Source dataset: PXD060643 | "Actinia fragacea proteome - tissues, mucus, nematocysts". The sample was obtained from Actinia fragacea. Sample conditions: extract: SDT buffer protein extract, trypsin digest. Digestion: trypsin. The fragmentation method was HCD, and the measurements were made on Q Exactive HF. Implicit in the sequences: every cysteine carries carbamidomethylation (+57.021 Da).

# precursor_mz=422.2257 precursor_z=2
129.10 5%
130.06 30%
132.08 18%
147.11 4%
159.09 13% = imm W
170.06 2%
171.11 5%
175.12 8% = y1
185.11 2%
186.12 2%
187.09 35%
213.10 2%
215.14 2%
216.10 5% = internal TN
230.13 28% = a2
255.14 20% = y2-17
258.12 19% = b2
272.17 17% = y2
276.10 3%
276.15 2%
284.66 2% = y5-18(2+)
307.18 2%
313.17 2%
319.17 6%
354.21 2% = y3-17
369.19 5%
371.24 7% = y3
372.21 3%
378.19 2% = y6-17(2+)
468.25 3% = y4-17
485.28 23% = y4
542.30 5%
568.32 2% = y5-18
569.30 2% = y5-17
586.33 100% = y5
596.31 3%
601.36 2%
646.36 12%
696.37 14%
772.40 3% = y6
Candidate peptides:
1. AWTNVPR [99%]
Chemical formula: C38H58N12O10
Error: -3.6 ppm
Explained intensity: 60%
Bonds covered: 6 of 6
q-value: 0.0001
Protein: thioredoxin-dependent peroxiredoxin (LOC116290923, A0A6P8HMN3)
Neutral mass: 842.437 Da
Cleavage: one end was not made by the enzyme